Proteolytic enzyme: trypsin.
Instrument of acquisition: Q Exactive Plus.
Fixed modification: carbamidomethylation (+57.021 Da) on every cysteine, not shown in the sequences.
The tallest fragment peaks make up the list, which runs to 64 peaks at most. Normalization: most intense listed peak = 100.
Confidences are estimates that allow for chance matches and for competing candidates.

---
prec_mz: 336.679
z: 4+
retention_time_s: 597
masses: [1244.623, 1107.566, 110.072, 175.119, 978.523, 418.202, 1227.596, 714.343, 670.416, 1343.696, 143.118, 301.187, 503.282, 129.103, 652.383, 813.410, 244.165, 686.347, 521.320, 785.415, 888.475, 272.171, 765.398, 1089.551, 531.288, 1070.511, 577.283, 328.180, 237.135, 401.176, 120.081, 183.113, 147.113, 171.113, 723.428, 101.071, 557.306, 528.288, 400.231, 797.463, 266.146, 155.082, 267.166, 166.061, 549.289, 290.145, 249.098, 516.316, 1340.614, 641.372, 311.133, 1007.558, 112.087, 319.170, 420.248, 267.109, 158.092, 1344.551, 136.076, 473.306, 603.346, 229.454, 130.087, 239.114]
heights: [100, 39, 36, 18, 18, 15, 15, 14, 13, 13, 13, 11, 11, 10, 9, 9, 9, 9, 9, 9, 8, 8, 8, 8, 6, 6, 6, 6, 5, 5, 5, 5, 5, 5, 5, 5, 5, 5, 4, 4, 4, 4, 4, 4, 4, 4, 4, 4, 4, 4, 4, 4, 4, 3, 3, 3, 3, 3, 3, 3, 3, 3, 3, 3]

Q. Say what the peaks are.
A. y1 +R (175.119); y2 +D (290.145); y3 +Q (418.202); y4 +I (531.288); y4^2+ (266.146); y6 +PH (765.398); y8 +GR (978.523); y9 +E (1107.566); y10 +H (1244.623); b2 +VH (237.135); b7 (813.410); y1-NH3 (158.092); y3-NH3 (401.176); y9-H2O (1089.551); y10-NH3 (1227.596); a7 (785.415); prec (1343.696); int HE-CO (239.114); int HE-H2O (249.098); int HE (267.109); imm. Q (101.071); imm. H (110.072); imm. R-NH3 (112.087)

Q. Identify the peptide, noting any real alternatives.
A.
1. VHEGRPHIQDR	99%

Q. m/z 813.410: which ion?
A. The m/z 813.410 peak is b7, meaning the first 7 residues (VHEGRPH), charge 1+.

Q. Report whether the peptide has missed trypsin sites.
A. No missed cleavages.

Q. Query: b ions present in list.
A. b2 and b7.